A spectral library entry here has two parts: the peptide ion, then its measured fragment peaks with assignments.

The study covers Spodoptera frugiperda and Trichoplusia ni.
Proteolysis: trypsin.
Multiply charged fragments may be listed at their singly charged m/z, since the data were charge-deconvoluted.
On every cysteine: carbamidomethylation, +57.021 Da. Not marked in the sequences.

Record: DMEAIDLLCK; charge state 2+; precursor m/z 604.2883
120.081 Th / 0.09; 121.338 Th / 0.04; 124.064 Th / 0.04; 129.102 Th / 0.05 <y(1)-H2O>; 131.325 Th / 0.04
136.025 Th / 0.04; 136.076 Th / 0.05; 147.113 Th / 0.06 <y(1)>; 158.092 Th / 0.05; 169.937 Th / 0.04
171.076 Th / 0.34; 173.726 Th / 0.04; 175.120 Th / 0.32; 176.564 Th / 0.04; 178.207 Th / 0.20
178.240 Th / 0.15; 187.071 Th / 0.06; 216.141 Th / 0.05; 219.080 Th / 0.65 <a(2)>; 247.075 Th / 0.23 <b(2)>
307.143 Th / 0.28 <y(2)>; 327.149 Th / 0.08; 328.112 Th / 0.05; 344.157 Th / 0.21; 413.240 Th / 0.07 <int(AIDL)>
420.229 Th / 0.09 <y(3)>; 474.267 Th / 0.09; 475.265 Th / 0.33; 491.180 Th / 0.09; 586.303 Th / 1.00
587.288 Th / 0.20; 622.742 Th / 0.06; 648.342 Th / 0.19 <y(5)>; 649.330 Th / 0.05; 709.498 Th / 0.05
761.423 Th / 0.24 <y(6)>; 832.461 Th / 0.30 <y(7)>; 961.501 Th / 0.28 <y(8)>
Probability correct: 99%

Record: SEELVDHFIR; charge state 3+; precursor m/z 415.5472
120.081 Th / 0.01 <imm. F>; 126.055 Th / 0.06; 144.065 Th / 0.02; 154.050 Th / 0.05; 158.093 Th / 0.01 <y(1)-NH3>
171.077 Th / 0.06; 175.119 Th / 0.12 <y(1)>; 185.165 Th / 0.03; 189.087 Th / 0.19 <a(2)>; 197.130 Th / 0.03
201.124 Th / 0.03; 213.088 Th / 0.01; 215.139 Th / 0.08; 217.082 Th / 0.08 <b(2)>; 243.134 Th / 0.03
251.150 Th / 0.01; 253.093 Th / 0.03; 257.141 Th / 0.02; 259.093 Th / 0.02; 268.109 Th / 0.03
285.134 Th / 0.17; 288.203 Th / 0.04 <y(2)>; 304.162 Th / 0.02; 326.966 Th / 0.06; 344.976 Th / 1.00
352.162 Th / 0.01 <int(VDH)>; 391.194 Th / 0.04; 398.219 Th / 0.11 <int(HFI)>; 399.007 Th / 0.03; 400.161 Th / 0.01 <int(DHF)>
430.205 Th / 0.02; 431.192 Th / 0.02; 435.272 Th / 0.11 <y(3)>; 448.215 Th / 0.38; 450.263 Th / 0.04 <y(7)++>
450.758 Th / 0.02; 465.246 Th / 0.03 <int(LVDH)>; 496.770 Th / 0.02; 497.286 Th / 0.03; 519.253 Th / 0.13
555.301 Th / 0.01 <y(4)-NH3>; 572.331 Th / 0.31 <y(4)>; 594.304 Th / 0.01; 612.315 Th / 0.19; 626.335 Th / 0.02
669.347 Th / 0.03 <y(5)-H2O>; 670.337 Th / 0.01 <y(5)-NH3>; 687.358 Th / 0.33 <y(5)>; 697.397 Th / 0.02; 725.400 Th / 0.07
768.417 Th / 0.02 <y(6)-H2O>; 786.426 Th / 0.24 <y(6)>; 899.512 Th / 0.03 <y(7)>; 1010.547 Th / 0.08 <y(8)-H2O>; 1139.595 Th / 0.01 <y(9)-H2O>
Probability correct: 99%

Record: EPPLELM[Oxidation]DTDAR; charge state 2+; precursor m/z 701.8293
125.110 Th / 0.01; 175.119 Th / 0.07 <y(1)>; 175.346 Th / 0.01; 181.098 Th / 0.28; 183.149 Th / 0.54 <int(PL-CO)>
199.108 Th / 0.27 <a(2)>; 209.092 Th / 0.38 <b(2)-H2O>; 211.144 Th / 0.18 <int(PL)>; 220.922 Th / 0.02; 227.103 Th / 0.07 <b(2)>
246.156 Th / 0.50 <y(2)>; 289.175 Th / 0.02; 306.145 Th / 0.36 <b(3)-H2O>; 312.192 Th / 0.02; 316.133 Th / 0.02
340.187 Th / 0.41 <int(PLE)>; 361.185 Th / 0.03 <y(3)>; 391.234 Th / 0.21; 419.230 Th / 0.11 <b(4)-H2O>; 453.268 Th / 0.06 <int(PLEL)>
462.228 Th / 0.20 <y(4)>; 486.190 Th / 0.02; 548.274 Th / 0.10 <b(5)-H2O>; 556.786 Th / 0.02; 577.259 Th / 0.21 <y(5)>
637.306 Th / 0.14 <y(11)++>; 660.293 Th / 0.20 <y(6)-CH4SO>; 692.376 Th / 0.11; 724.296 Th / 0.36 <y(6)>; 773.381 Th / 0.59 <y(7)-CH4SO>
837.377 Th / 0.64 <y(7)>; 902.423 Th / 0.45 <y(8)-CH4SO>; 943.506 Th / 0.02; 944.491 Th / 0.03; 948.413 Th / 0.06 <y(8)-H2O>
959.496 Th / 0.02; 966.419 Th / 0.56 <y(8)>; 1002.523 Th / 0.03; 1007.502 Th / 0.16; 1015.502 Th / 0.15 <y(9)-CH4SO>
1028.466 Th / 0.03; 1079.507 Th / 0.20 <y(9)>; 1094.572 Th / 0.03; 1112.555 Th / 0.87 <y(10)-CH4SO>; 1176.557 Th / 1.00 <y(10)>
1209.617 Th / 0.15 <y(11)-CH4SO>
Probability correct: 99%

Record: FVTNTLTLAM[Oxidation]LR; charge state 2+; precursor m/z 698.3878
120.081 Th / 0.55 <imm. F>; 129.102 Th / 0.07; 175.119 Th / 0.14 <y(1)>; 178.238 Th / 0.15; 201.122 Th / 0.14 <int(VT)>
216.099 Th / 0.20 <int(TN)>; 219.150 Th / 1.00 <a(2)>; 241.958 Th / 0.07; 247.144 Th / 0.54 <b(2)>; 251.574 Th / 0.10
270.147 Th / 0.12; 288.204 Th / 0.09 <y(2)>; 317.143 Th / 0.16 <int(TNT)>; 353.186 Th / 0.08; 442.279 Th / 0.14 <y(4)-CH4SO>
486.305 Th / 0.39; 506.274 Th / 0.14 <y(4)>; 619.360 Th / 0.34 <y(5)>; 656.409 Th / 0.50 <y(6)-CH4SO>; 665.203 Th / 0.11
720.408 Th / 0.84 <y(6)>; 769.498 Th / 0.43 <y(7)-CH4SO>; 825.430 Th / 0.10; 833.498 Th / 0.41 <y(7)>; 833.887 Th / 0.11
834.489 Th / 0.16; 870.546 Th / 0.17 <y(8)-CH4SO>; 934.548 Th / 0.16 <y(8)>; 984.594 Th / 0.27; 1048.578 Th / 0.35 <y(9)>
1085.631 Th / 0.69 <y(10)-CH4SO>; 1086.654 Th / 0.15; 1132.605 Th / 0.17 <y(10)-NH3>; 1141.204 Th / 0.10; 1149.634 Th / 0.80 <y(10)>
1320.261 Th / 0.10
Probability correct: 99%